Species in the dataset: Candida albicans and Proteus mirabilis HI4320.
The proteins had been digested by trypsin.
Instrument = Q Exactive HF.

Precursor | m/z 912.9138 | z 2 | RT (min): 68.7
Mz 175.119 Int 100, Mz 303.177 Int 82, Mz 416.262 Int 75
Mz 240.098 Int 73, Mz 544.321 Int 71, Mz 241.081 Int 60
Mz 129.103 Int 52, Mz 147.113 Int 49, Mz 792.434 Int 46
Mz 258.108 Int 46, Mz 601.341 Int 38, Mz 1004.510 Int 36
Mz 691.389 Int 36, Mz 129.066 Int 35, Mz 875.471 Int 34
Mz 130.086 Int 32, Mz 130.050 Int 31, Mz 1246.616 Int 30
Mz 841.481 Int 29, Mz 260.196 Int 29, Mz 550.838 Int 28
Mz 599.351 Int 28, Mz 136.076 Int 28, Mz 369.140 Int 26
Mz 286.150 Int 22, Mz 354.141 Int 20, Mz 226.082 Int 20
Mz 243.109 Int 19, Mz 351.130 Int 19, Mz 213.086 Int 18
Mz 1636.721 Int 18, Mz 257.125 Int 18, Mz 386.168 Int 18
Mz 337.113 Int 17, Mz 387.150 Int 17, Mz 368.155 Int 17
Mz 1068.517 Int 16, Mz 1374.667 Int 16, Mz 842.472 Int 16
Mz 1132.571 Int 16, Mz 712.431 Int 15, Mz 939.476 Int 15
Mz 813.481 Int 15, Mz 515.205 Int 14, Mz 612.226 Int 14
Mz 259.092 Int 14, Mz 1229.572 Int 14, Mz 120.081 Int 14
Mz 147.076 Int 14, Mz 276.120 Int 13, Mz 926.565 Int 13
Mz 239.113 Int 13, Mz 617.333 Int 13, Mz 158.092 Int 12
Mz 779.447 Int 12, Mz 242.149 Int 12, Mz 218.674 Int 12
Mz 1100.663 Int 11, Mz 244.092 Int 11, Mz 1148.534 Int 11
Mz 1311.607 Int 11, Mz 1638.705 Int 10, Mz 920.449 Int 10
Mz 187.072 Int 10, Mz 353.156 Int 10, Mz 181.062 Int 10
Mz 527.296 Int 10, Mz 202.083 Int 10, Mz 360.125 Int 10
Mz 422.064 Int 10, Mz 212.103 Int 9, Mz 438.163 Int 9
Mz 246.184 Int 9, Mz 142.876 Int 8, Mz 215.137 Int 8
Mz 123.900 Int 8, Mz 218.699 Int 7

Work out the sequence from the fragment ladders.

The precursor ion at m/z 912.9138 carries charge 2+, so its neutral mass is 1823.813 Da.

y ladder (C-terminus first), start = water + proton (19.018):
y1 175.119: +156.101 = R
y2 303.177: +128.058 = Q
y3 416.262: +113.085 = L/I
y4 544.321: +128.059 = Q
y5 691.389: +147.068 = F
y6 792.434: +101.045 = T
y7 939.476: +147.042 = M(+15.99)
y8 1068.517: +129.041 = E
From the end of the y ladder to the whole peptide (MH+): 756.30 = a gap, left open

b ions in order from the N-terminus, measured from a proton (1.007):
b1 130.050: +129.043 = a mass that would fit E
b2 259.092: +129.042 = E
b3 387.150: +128.058 = Q
b4 515.205: +128.055 = Q

Across the two ladders, b 515.205 to the complement of y 1068.517: 242.11 = a gap, perhaps N + Q

These singly charged ions give only part of the sequence: [gap 129.043]EQQ[gap 242.11]EM(+15.99)TFQLQR. Each L may be isoleucine.

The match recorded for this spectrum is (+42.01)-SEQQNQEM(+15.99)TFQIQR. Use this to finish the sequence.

129.043: (+42.01)-S, 129.043 by calculation
242.11: NQ, 242.102 by calculation
Whole peptide: calculated 1823.811 Da, measured 1823.813.

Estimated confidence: very strong, 99%
Matched peaks:
mz,ion
120.081,imm F
130.050,b1
158.092,y1-NH3
175.119,y1
241.081,b2-H2O
259.092,b2
286.150,y2-NH3
303.177,y2
368.155,EQQ-H2O internal
369.140,b3-H2O
386.168,EQQ internal
387.150,b3
416.262,y3
515.205,b4
527.296,y4-NH3
544.321,y4
612.226,b5-NH3
691.389,y5
792.434,y6
875.471,y7-CH4SO
939.476,y7
1004.510,y8-CH4SO
1068.517,y8
1132.571,y9-CH4SO
1246.616,y10-CH4SO
1374.667,y11-CH4SO